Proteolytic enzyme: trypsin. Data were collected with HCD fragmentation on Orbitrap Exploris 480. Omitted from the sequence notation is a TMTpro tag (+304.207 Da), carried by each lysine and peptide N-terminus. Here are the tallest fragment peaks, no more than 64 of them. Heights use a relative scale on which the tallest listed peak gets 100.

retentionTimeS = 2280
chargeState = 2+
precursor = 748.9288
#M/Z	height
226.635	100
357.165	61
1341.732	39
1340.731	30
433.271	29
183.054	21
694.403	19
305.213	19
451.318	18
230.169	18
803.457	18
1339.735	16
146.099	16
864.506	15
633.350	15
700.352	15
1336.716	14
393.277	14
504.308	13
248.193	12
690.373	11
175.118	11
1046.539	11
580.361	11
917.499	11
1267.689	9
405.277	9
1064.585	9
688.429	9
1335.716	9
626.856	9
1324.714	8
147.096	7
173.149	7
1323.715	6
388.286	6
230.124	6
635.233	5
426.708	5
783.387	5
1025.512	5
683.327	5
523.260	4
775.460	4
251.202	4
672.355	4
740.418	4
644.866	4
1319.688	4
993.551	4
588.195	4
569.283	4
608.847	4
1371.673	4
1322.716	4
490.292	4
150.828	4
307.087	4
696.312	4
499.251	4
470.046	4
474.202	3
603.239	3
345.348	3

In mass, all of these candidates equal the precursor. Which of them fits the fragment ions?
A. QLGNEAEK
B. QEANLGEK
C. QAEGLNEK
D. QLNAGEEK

Option C: QAEGLNEK.

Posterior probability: 99%
Peak labels: 305.213 whole tag; 405.277 a1; 433.271 b1; 451.318 y1; 504.308 b2; 580.361 y2; 633.350 b3; 672.355 b4-H2O; 690.373 b4; 694.403 y3; 740.418 precursor-NH3²⁺; 775.460 a5; 803.457 b5; 864.506 y5; 917.499 b6; 993.551 y6; 1046.539 b7; 1064.585 y7